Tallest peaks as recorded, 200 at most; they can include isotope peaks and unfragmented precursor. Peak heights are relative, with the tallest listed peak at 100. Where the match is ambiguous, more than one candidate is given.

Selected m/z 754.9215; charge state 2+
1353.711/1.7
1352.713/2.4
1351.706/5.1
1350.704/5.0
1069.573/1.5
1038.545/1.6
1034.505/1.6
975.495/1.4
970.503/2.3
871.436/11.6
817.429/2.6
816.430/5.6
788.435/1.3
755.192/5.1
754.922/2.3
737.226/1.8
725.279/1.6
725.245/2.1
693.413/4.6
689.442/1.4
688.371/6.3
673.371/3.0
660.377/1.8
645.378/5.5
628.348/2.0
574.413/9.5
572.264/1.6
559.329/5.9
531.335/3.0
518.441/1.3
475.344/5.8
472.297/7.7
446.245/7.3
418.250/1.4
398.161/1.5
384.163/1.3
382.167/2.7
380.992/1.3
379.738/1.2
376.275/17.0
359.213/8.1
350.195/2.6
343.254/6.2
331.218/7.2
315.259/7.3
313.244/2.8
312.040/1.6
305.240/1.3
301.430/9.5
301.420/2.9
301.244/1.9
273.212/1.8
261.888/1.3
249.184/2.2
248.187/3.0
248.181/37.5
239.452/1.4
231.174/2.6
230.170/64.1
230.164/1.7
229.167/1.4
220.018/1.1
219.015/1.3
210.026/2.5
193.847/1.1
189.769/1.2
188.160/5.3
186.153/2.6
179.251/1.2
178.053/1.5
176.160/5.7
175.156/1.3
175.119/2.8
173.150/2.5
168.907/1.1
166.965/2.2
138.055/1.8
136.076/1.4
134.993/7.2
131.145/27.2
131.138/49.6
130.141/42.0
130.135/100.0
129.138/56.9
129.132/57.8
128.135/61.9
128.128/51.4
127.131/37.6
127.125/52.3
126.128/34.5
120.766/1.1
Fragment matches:
126.128 reporter ion
127.125 reporter ion
127.131 reporter ion
128.128 reporter ion
128.135 reporter ion
129.132 reporter ion
129.138 reporter ion
130.135 reporter ion
130.141 reporter ion
131.138 reporter ion
131.145 reporter ion
230.170 cleaved tag
231.174 cleaved tag isotope
331.218 a1+
359.213 b1+
376.275 y1+
418.250 a2+
446.245 b2+
475.344 y2+
531.335 a3+
559.329 b3+
574.413 y3+
645.378 a4+
673.371 b4+
689.442 y4+
754.922 precursor++
871.436 b6-CH4SO+
970.503 b7-CH4SO+
1034.505 b7+
1069.573 b8-CH4SO+
Proposed sequence: (tmt)-ESLNM(ox)DVVK(tmt) [99%]
Mods: a TMT 6/10/11-plex tag on the N-terminus, oxidation on M5 and a TMT 6/10/11-plex tag on K9
Formula: C59[13C]8H115N13[15N]2O21S
Error: -2.5 ppm
Residues the ladder does not order: none

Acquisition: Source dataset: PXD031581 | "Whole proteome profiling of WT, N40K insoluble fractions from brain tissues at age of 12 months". The sample was obtained from Mus musculus. Conditions of this sample: run type: fraction series; material: hippocampus; time: 12 months of age; extract: RIPA-insoluble fraction (8 M urea, 2% SDS); tmt mix: wild type and N40K transgenic; fraction: 32. Proteins were digested with trypsin. The instrument was Q Exactive HF, and the fragmentation method was HCD.